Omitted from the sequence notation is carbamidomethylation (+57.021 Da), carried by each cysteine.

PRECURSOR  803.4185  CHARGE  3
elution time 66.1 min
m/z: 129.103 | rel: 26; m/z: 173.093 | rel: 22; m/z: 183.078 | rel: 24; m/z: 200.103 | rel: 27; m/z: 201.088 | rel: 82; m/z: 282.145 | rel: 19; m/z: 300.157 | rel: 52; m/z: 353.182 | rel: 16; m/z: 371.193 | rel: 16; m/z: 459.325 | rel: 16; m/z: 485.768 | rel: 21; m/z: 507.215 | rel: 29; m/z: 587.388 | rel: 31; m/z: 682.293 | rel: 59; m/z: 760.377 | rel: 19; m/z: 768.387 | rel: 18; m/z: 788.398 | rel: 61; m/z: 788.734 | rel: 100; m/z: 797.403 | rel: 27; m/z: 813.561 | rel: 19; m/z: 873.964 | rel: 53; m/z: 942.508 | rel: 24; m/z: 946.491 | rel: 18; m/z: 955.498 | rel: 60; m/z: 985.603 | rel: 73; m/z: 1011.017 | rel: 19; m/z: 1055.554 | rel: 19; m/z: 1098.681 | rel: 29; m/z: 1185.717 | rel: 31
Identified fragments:
m/z 129.103: y1-H2O
m/z 173.093: a2
m/z 183.078: b2-H2O
m/z 200.103: internal AQ
m/z 201.088: b2
m/z 282.145: b3-H2O
m/z 300.157: b3
m/z 353.182: b4-H2O
m/z 371.193: b4
m/z 459.325: y4
m/z 587.388: y6
m/z 797.403: precursor-H2O(3+)
m/z 813.561: y8
m/z 873.964: y19(2+)
m/z 946.491: y20-H2O(2+)
m/z 955.498: y20(2+)
m/z 985.603: y10
m/z 1011.017: y21-NH3(2+)
m/z 1098.681: y11
m/z 1185.717: y12
Possible sequences:
#1 EAVAQYGSSDSGASLGDILGAALKK 90%
Theoretical neutral mass: 2407.2231 Da; Error: +4.4 ppm; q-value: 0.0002; Protein: 30S ribosomal protein S1 (rpsA, Q57FY6); Species: Brucella abortus; Neutral mass: 2407.234 Da; Residues whose order the peaks leave open: E1-A2, G7-A13, G16-D17, G20-A21, A22-K25

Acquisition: Sample source (organism): Brucella abortus. Conditions of this sample: strain: 104-M; material: cells. The enzyme used for digestion was trypsin. Data were collected on Q Exactive.